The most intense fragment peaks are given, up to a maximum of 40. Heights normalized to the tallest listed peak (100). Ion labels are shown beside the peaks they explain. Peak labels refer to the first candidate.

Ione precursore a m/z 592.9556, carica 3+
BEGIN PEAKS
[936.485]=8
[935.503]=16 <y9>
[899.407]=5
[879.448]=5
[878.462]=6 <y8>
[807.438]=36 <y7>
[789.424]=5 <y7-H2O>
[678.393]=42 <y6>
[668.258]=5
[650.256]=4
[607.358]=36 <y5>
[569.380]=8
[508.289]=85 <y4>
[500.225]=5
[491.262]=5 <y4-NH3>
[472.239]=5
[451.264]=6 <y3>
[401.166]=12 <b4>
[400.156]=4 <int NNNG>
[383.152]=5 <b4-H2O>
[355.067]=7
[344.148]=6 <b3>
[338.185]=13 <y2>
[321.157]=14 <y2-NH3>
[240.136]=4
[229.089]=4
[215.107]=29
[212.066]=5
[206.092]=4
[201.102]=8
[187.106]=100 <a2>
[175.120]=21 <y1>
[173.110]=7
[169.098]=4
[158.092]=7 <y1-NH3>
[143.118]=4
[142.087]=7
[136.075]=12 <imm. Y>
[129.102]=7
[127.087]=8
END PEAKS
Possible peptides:
1. DVEGVNNNGAEAVGLYR: 0.99
Monoisotopic mass: 1775.8438 Da
Error: +0.6 ppm
Explained intensity: 75%
Bond coverage: 11 of 16
Organism: Streptococcus pneumoniae
Order taken from the database: D1-E3, V5-N8

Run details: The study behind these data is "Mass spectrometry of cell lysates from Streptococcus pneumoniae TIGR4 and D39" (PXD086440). Species listed for the study: Streptococcus pneumoniae TIGR4 and Streptococcus pneumoniae D39. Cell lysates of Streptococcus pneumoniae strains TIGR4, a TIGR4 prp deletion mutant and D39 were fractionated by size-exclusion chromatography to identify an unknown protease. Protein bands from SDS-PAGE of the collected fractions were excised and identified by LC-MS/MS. The sample: strain: TIGR4; genotype: wild type; material: cell lysate; extract: size-exclusion fractions 4-5, >10 kDa, SDS-PAGE band. The protease used was trypsin. The instrument in this experiment was Q Exactive HF.